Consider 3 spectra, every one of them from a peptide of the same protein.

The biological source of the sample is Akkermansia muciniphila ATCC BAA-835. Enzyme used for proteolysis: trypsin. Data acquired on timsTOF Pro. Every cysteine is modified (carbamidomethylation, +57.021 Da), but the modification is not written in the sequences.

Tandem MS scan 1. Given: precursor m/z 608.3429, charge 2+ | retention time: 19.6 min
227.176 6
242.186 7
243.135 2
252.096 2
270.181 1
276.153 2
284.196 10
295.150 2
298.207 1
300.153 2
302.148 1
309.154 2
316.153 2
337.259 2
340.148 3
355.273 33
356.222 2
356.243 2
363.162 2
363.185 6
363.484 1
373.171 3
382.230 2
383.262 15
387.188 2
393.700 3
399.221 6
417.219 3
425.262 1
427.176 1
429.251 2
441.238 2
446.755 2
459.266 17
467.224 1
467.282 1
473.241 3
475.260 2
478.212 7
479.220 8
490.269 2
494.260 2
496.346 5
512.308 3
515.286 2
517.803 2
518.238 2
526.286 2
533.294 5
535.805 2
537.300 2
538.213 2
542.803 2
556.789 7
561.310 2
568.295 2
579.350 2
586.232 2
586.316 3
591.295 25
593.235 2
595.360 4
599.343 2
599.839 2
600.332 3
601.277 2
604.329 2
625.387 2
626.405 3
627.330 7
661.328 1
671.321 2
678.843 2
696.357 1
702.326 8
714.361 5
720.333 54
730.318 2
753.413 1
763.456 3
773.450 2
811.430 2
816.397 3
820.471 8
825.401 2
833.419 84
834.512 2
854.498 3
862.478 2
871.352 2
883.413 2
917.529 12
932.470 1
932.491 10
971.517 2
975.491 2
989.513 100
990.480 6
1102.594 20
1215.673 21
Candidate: LLGVIELDSEK, high, 99%
Fragment annotation:
ion	m/z
b2	227.18
int IE	243.14
int LGV	270.18
y2	276.15
b3	284.20
y3	363.19
b4	383.26
int GVIE	399.22
y7^2+	417.22
y4	478.21
b5	496.35
y10-18^2+	542.80
y5	591.30
prec-18^2+	599.34
prec-17^2+	599.84
b6	625.39
y6-18	702.33
y6	720.33
y7-17	816.40
y7	833.42
y8	932.49
y9-18	971.52
y9	989.51
y10	1102.59
prec	1215.67

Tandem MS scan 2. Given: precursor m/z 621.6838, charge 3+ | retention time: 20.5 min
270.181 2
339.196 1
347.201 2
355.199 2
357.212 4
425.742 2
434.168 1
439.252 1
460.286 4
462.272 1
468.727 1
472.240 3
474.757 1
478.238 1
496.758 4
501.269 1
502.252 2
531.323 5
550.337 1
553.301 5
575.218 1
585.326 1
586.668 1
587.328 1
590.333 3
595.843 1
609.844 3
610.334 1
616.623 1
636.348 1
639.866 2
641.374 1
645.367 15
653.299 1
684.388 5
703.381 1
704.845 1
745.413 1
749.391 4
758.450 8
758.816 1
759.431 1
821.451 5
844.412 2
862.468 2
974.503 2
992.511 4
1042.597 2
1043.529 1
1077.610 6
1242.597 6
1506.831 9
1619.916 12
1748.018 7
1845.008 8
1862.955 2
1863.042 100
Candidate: DKLDLVHGNILNAITAR, high, 99%
Fragment annotation:
ion	m/z
y3	347.20
b3	357.21
y4	460.29
b4	472.24
b9^2+	496.76
y5	531.32
b10^2+	553.30
b5	585.33
y11^2+	590.33
b11^2+	609.84
y12^2+	639.87
y6	645.37
b6	684.39
y14-17^2+	745.41
y7	758.45
b7	821.45
b9-18	974.50
b9	992.51
y10	1042.60
y14	1506.83
y15	1619.92
y16	1748.02
prec	1863.04

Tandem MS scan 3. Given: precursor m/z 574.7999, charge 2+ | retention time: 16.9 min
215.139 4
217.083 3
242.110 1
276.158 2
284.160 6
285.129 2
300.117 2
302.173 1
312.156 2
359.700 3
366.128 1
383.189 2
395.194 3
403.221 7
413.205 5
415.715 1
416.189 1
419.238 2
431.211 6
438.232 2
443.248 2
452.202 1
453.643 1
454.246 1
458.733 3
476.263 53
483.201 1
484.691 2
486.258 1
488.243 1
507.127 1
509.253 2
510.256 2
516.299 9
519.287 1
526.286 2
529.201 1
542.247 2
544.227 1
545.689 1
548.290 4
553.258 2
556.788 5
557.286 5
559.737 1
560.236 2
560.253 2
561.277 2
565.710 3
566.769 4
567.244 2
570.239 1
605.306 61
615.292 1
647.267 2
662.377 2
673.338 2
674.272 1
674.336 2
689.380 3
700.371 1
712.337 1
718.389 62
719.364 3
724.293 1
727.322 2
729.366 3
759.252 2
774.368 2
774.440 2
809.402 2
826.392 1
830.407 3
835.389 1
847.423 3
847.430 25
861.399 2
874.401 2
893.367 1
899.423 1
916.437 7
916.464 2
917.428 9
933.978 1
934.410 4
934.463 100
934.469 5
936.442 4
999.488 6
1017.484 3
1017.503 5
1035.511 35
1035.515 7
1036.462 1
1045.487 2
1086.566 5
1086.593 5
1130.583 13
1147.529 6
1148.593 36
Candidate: ITSELEGMIR, high, 99%
Fragment annotation:
ion	m/z
b2	215.14
b3-18	284.16
b3	302.17
y6^2+	359.70
a4	403.22
b4-18	413.21
y7-17^2+	415.72
y3	419.24
b4	431.21
y8-18^2+	458.73
y4	476.26
y9-18^2+	509.25
b5-18	526.29
y5	605.31
b6	673.34
y6-18	700.37
y6	718.39
y7-17	830.41
y7	847.43
b8	861.40
y8-18	916.46
y8-17	917.43
y8	934.47
y9-18	1017.50
y9	1035.52
prec	1148.59

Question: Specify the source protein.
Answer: Uncharacterized protein (Amuc_1985, B2UNT0).

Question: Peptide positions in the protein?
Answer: LLGVIELDSEK (80-90), ITSELEGMIR (508-517), DKLDLVHGNILNAITAR (748-764).

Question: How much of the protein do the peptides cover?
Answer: Coverage = 38/848 residues = 4%.